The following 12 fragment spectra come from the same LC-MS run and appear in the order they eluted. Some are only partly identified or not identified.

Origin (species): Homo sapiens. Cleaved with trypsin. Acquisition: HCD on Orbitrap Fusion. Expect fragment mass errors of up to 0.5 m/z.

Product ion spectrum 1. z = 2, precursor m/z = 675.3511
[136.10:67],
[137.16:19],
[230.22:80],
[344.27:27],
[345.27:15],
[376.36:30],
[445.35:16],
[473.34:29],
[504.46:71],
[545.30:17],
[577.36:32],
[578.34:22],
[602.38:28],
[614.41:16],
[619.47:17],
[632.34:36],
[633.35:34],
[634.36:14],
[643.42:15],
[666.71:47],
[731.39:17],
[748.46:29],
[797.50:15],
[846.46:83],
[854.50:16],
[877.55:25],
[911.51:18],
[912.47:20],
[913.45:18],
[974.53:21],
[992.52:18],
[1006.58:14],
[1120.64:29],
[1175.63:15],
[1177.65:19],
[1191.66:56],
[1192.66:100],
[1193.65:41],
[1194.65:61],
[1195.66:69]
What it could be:
1) (+229.16)-NEEEDQK(+229.16) (confidence 0.90)
Modifications: a TMT 6/10/11-plex tag on the N-terminus and a TMT 6/10/11-plex tag on K7 | Molecular formula: C50[13C]8H94N12[15N]2O22 | Theoretical neutral mass: 1348.6876 Da | Error: +0.0 ppm | Precursor neutral mass: 1348.688 Da
Fragment ions:
344.27 b1+
376.36 y1+
445.35 a2+
473.34 b2+
504.46 y2+
602.38 b3+
619.47 y3+
666.71 p-H2O++
731.39 b4+
748.46 y4+
846.46 b5+
877.55 y5+
974.53 b6+
1006.58 y6+

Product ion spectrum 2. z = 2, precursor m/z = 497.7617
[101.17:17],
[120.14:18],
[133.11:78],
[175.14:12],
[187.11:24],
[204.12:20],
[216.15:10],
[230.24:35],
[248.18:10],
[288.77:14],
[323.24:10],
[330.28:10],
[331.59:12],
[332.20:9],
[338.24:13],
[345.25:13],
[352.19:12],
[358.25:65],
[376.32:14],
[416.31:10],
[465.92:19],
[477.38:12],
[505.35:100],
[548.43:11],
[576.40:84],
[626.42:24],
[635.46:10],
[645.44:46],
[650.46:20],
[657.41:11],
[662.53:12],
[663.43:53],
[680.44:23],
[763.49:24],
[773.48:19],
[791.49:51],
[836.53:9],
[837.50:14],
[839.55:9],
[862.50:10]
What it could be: no peptide assigned
Precursor neutral mass: 993.509 Da

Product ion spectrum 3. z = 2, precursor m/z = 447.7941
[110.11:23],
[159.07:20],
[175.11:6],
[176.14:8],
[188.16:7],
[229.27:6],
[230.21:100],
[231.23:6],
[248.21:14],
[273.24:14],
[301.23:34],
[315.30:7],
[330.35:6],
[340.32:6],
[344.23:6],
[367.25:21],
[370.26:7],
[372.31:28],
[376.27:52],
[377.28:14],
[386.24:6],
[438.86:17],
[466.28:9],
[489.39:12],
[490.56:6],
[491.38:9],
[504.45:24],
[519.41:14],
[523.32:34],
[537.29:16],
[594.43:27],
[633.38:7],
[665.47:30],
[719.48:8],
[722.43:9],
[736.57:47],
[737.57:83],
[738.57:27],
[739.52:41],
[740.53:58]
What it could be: unassigned
Precursor neutral mass: 893.574 Da

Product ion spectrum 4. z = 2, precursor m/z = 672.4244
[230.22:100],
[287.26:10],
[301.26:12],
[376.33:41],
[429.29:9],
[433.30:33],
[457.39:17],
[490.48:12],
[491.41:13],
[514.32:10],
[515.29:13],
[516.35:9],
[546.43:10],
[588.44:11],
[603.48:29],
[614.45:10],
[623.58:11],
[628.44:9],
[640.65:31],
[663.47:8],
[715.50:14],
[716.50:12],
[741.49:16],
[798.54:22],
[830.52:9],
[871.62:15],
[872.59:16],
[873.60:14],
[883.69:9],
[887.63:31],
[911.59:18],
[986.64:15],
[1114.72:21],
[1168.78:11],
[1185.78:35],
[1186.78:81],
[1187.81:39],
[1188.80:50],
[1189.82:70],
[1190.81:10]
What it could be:
1) (+229.16)-IGGGGVQLGK(+229.16) (confidence 0.70)
2) another sequence or form (confidence 0.30)
Precursor neutral mass: 1342.834 Da
Fragment ions:
376.33 y1+
429.29 a3+
433.30 y2+
457.39 b3+
514.32 b4+
546.43 y3+
663.47 p-H2O++
798.54 b7+
830.52 y6+
887.63 y7+
911.59 b8+

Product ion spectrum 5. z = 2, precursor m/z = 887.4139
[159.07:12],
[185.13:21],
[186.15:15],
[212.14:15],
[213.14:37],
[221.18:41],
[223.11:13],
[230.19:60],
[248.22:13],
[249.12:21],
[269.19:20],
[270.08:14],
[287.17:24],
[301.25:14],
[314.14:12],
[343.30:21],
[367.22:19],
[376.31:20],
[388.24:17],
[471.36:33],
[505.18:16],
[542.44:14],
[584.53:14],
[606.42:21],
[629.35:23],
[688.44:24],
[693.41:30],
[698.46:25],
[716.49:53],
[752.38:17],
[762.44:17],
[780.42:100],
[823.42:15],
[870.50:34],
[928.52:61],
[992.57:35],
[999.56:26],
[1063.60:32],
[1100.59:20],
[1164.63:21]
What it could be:
1) (+229.16)-AGM(+15.99)TSSPDATTGQTFG (confidence 0.90)
Modifications: a TMT 6/10/11-plex tag on the N-terminus and oxidation on M3 | Molecular formula: C70[13C]4H117N18[15N]O29S | Theoretical neutral mass: 1772.8090 Da | Error: +2.4 ppm | Precursor neutral mass: 1772.813 Da
Fragment ions:
223.11 y2+
301.25 b1+
606.42 b4+
693.41 b5+
752.38 a6+
762.44 b6-H2O+
780.42 b6+
992.57 b8+
1063.60 b9+
1164.63 b10+

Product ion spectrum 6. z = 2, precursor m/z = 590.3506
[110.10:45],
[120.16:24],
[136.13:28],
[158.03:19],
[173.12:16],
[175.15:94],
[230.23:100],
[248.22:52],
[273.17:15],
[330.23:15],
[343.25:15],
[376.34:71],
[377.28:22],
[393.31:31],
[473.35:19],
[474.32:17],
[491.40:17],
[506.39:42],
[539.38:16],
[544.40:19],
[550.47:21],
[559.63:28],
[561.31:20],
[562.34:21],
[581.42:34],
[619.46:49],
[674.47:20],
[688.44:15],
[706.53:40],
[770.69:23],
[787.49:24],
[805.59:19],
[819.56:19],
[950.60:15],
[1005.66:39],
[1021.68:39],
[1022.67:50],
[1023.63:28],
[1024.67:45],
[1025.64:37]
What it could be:
1) (+229.16)-YIISLADR (confidence 0.95)
Modifications: a TMT 6/10/11-plex tag on the N-terminus | Molecular formula: C51[13C]4H91N12[15N]O15 | Theoretical neutral mass: 1178.6862 Da | Error: +0.4 ppm | Precursor neutral mass: 1178.687 Da
Fragment ions:
136.13 imm Y
175.15 y1+
273.17 y2-NH3+
343.25 y3-H2O+
393.31 b1+
474.32 y4+
506.39 b2+
544.40 y5-NH3+
561.31 y5+
581.42 p-H2O++
619.46 b3+
674.47 y6+
688.44 b4-H2O+
706.53 b4+
787.49 y7+
819.56 b5+
1005.66 b7+

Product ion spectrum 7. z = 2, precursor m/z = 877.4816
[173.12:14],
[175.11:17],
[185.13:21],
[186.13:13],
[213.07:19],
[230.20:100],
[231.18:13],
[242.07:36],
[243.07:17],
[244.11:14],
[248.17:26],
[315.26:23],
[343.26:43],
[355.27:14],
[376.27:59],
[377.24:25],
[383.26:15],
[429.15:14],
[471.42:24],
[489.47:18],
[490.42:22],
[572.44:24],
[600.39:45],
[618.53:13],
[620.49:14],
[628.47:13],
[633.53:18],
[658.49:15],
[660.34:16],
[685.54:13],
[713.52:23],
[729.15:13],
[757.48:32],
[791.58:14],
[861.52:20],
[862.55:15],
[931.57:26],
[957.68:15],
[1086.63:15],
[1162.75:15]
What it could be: no peptide assigned
Precursor neutral mass: 1752.949 Da

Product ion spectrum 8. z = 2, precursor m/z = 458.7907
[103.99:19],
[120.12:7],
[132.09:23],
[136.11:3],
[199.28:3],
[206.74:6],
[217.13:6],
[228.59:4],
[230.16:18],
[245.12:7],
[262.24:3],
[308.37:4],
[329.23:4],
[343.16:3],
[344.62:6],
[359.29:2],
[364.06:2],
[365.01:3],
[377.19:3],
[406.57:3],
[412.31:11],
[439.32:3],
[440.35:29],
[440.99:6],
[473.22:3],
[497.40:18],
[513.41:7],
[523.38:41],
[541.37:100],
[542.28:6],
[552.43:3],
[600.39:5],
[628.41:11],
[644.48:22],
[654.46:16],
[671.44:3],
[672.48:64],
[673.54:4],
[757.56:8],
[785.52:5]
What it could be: unknown
Precursor neutral mass: 915.567 Da

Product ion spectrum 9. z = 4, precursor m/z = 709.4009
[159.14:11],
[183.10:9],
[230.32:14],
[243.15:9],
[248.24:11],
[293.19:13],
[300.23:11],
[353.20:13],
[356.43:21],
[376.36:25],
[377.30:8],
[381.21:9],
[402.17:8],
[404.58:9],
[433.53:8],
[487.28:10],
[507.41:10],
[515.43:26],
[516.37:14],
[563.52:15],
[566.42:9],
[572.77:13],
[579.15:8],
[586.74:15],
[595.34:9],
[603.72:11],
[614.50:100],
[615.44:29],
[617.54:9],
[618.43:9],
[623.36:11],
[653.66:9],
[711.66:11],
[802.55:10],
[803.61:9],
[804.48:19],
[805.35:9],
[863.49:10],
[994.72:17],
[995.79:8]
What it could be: none found
Precursor neutral mass: 2833.574 Da

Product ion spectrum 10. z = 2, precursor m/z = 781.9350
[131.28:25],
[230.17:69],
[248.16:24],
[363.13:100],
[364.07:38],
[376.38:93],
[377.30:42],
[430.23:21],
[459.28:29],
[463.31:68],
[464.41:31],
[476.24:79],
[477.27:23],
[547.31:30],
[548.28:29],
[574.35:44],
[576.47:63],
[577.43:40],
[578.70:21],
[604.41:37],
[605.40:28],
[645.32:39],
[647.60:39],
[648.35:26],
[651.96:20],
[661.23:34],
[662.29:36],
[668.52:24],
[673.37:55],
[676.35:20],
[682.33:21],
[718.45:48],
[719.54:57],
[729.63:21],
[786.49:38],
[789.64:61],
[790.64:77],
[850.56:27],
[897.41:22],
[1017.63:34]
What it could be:
1) (+229.16)-EMNGIEINGK(+229.16) (confidence 0.45)
2) another sequence or form (confidence 0.55)
Precursor neutral mass: 1561.855 Da
Fragment ions:
376.38 y1+
547.31 y3+
576.47 a3+
604.41 b3+
661.23 b4+
789.64 y5+

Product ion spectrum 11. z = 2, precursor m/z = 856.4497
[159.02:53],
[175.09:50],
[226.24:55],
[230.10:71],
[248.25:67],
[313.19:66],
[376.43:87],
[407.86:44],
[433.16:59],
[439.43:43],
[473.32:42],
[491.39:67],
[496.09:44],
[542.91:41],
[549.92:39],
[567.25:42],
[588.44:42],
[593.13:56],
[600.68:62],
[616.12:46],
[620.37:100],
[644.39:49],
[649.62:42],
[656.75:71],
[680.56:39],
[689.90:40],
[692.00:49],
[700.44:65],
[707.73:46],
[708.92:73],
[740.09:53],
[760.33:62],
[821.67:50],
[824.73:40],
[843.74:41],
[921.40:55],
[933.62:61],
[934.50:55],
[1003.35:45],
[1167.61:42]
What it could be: not identified
Precursor neutral mass: 1710.885 Da

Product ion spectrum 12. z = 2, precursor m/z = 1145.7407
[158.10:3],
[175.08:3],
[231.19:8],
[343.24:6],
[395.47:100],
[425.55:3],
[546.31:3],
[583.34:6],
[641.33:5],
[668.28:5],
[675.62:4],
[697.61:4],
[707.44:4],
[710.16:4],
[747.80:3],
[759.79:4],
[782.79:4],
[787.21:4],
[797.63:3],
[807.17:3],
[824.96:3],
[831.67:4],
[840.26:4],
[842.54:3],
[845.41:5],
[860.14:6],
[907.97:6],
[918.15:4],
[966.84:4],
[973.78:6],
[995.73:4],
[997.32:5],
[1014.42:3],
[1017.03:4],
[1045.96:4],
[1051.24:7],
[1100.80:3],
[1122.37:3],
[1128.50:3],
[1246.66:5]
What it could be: unidentified
Precursor neutral mass: 2289.467 Da